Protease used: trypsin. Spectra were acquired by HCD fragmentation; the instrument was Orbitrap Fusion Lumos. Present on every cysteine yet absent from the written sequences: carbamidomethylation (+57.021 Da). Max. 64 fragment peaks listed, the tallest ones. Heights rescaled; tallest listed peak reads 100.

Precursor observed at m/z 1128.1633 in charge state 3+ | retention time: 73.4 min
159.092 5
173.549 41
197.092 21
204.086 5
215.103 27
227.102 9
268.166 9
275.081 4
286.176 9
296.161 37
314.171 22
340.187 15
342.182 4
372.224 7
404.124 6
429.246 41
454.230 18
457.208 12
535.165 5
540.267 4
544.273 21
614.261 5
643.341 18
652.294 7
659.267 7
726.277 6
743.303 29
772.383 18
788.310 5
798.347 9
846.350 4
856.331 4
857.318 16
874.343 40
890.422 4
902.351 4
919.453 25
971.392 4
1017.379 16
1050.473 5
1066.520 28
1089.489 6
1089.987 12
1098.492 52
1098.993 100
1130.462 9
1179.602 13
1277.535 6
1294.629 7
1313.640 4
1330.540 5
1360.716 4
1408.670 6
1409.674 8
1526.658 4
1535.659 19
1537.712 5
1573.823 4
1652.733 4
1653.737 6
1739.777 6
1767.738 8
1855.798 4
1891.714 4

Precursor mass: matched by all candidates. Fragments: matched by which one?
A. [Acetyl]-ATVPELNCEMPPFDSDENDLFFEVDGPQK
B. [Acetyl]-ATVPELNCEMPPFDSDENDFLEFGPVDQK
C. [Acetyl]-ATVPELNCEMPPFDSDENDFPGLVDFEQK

Best fit: A
A count of matched b and y ions gives 17 for A, 12 for B and 10 for C.

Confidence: 0.99
Labelled peaks: y3 at 372.224, y4 at 429.246, y5 at 544.273, y6 at 643.341, y7 at 772.383, y8 at 919.453, y9 at 1066.520, y10 at 1179.602, y11 at 1294.629, y12 at 1408.670, y13 at 1537.712, y14 at 1652.733, y15 at 1739.777, y19^2 at 1098.492, b2 at 215.103, b3 at 314.171, b5 at 540.267, y19-H2O^2 at 1089.489, y19-NH3^2 at 1089.987, y26-NH3^2 at 1526.658, b2-H2O at 197.092, b3-H2O at 296.161, a3 at 286.176, int PE at 227.102, int NC at 275.081, int PEL at 340.187, int PPF at 342.182, int NCE at 404.124, int PELN at 454.230, int PPFD at 457.208, int NCEM at 535.165, int PELNC at 614.261, int PPFDSD at 659.267, int PELNCE at 743.303, y19^2+i at 1098.993, y12+i at 1409.674, y14+i at 1653.737